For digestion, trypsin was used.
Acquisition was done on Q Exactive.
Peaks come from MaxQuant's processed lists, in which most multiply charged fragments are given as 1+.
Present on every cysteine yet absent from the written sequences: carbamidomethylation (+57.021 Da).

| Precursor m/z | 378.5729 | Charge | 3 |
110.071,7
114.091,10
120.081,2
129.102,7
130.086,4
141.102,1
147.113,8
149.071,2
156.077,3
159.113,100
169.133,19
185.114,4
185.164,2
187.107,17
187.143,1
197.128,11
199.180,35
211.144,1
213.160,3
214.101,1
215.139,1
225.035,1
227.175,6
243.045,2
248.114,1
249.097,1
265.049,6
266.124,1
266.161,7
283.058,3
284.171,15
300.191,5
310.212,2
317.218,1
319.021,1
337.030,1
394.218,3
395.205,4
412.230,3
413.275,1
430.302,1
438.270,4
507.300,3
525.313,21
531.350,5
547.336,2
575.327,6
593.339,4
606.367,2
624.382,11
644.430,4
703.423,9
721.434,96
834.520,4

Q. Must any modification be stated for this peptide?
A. No, nothing to report.

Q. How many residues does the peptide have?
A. 10 residues long.

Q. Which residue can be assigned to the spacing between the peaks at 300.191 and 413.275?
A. With a residue mass of 113.084, leucine or isoleucine (L/I) matches the gap of 113.084.

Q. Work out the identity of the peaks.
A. immonium H 110.071; y1-H2O 129.102; y1-NH3 130.086; y1 147.113; a2 159.113; internal PV-CO 169.133; internal VL-CO 185.164; b2 187.107; internal PV 197.128; internal LL-CO 199.180; internal LP 211.144; internal VL 213.160; internal LL 227.175; internal QH 266.124; y2-H2O 266.161; y2 284.171; b3 300.191; internal LPV 310.212; y3-H2O 394.218; y3-NH3 395.205; y3 412.230; b4 413.275; internal PVLQ 438.270; y4-H2O 507.300; y4 525.313; internal PVLQH 575.327; y5 624.382; y6 721.434; y7 834.520

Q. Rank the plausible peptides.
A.
1) SVLLPVLQHK, probability 99%